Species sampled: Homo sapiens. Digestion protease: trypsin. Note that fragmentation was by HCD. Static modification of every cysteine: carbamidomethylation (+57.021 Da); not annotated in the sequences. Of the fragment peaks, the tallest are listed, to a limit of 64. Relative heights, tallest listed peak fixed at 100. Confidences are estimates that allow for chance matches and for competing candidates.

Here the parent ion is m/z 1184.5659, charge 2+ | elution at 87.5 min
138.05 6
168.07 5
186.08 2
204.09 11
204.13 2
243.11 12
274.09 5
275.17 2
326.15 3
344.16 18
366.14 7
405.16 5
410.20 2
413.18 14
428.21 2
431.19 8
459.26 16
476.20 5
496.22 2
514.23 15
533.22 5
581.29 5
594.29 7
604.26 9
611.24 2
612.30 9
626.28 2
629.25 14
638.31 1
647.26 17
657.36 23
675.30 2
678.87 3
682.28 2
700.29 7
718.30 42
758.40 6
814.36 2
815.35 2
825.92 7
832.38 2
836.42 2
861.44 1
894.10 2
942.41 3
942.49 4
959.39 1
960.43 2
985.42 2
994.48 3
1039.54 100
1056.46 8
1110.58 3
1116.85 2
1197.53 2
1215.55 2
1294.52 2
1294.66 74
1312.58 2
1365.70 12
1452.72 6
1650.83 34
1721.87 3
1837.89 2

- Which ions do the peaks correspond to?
  y2 204.13 | b2 243.11 | y3 275.17 | b3-H2O 326.15 | b3 344.16 | int. TSTD 405.16 | b4-H2O 413.18 | b4 431.19 | y5 459.26 | b5-H2O 514.23 | int. PPSTPT 581.29 | b6-H2O 629.25 | b6 647.26 | y7 657.36 | b7-H2O 700.29 | b7 718.30 | y8 758.40 | b8 815.35 | y18^2+ 825.92 | y19^2+ 861.44 | y10 942.49 | b10-H2O 985.42 | y11 1039.54 | b11-H2O 1056.46 | y12 1110.58 | y14 1294.66 | y15 1365.70 | y16 1452.72 | y18 1650.83 | y19 1721.87

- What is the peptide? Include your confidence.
  [Carbamyl]-AQTSTDAPTSAPSAPPSTPTPSAGK (99%)